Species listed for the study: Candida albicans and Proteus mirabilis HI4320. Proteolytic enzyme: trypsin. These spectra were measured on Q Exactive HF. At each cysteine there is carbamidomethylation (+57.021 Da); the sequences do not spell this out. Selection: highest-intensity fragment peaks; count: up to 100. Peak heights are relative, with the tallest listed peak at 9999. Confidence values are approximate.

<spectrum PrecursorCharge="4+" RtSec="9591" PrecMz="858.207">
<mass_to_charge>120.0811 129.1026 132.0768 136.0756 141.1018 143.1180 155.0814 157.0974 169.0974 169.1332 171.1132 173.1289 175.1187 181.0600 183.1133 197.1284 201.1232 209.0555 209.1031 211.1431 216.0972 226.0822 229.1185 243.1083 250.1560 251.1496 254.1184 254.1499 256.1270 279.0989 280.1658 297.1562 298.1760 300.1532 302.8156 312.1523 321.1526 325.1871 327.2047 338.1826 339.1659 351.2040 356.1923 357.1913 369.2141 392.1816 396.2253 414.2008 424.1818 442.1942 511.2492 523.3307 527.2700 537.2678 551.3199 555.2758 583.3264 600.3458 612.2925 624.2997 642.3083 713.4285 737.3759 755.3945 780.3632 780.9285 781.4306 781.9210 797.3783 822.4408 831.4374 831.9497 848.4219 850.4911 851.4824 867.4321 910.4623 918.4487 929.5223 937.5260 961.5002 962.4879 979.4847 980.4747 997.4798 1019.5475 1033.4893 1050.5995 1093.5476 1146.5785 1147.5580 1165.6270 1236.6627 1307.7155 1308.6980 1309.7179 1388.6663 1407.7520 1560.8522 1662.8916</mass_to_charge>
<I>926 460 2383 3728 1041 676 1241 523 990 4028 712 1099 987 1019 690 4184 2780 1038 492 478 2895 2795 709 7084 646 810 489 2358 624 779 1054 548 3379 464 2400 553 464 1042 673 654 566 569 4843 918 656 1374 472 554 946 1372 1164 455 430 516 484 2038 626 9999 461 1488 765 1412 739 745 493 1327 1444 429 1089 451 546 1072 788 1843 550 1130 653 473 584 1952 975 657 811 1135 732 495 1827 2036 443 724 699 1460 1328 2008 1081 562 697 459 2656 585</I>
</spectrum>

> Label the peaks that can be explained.
ion	m/z
int GV-CO	129.10
imm(Y)	136.08
int PA-CO	141.10
int VA-CO	143.12
int PG	155.08
int GV	157.10
int PA	169.10
int PV-CO	169.13
int VA	171.11
int LS-CO	173.13
y1	175.12
int LS-H2O	183.11
int PV	197.13
int LS	201.12
int LP	211.14
int AGS	216.10
b2-NH3	226.08
int DI	229.12
b2	243.11
int HI	251.15
int PGV	254.15
int TPG	256.13
int YD	279.10
int PVT-H2O	280.17
int PVT	298.18
int DIA	300.15
int PGVA	325.19
b3-H2O	338.18
b3-NH3	339.17
b3	356.19
int APVT	369.21
int LYD	392.18
int PGVAA	396.23
int PAGSE	442.19
int PGVAAD	511.25
int PVTPGV	551.32
int PAGSEL	555.28
y10²⁺	583.33
y5	600.35
y6	713.43
b8-NH3	780.36
y15²⁺	780.93
y15²⁺ isotope	781.43
b8	797.38
y16-H2O²⁺	822.44
y16²⁺	831.44
y7	850.49
b9	910.46
y18²⁺	929.52
y8	937.53
b10-H2O	979.48
b10-NH3	980.47
b10	997.48
y9	1050.60
b11-NH3	1093.55
y10	1165.63
y11	1236.66
y12	1307.72
y25-NH3²⁺	1308.70
b13	1388.67
y15	1560.85

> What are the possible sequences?
NQLPAGSELSLYDIAPVTPGVAADLSHIPTQVR, very high

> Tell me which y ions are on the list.
y1, y5, y6, y7, y8, y9, y10, y11, y12, y15, y16 and y18.

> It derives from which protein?
Malate dehydrogenase (mdh, B4F2A1, Proteus mirabilis), residues 22 to 54.

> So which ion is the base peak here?
It is y5 at m/z 600.3458: the last 5 residues (PTQVR), charge 1+.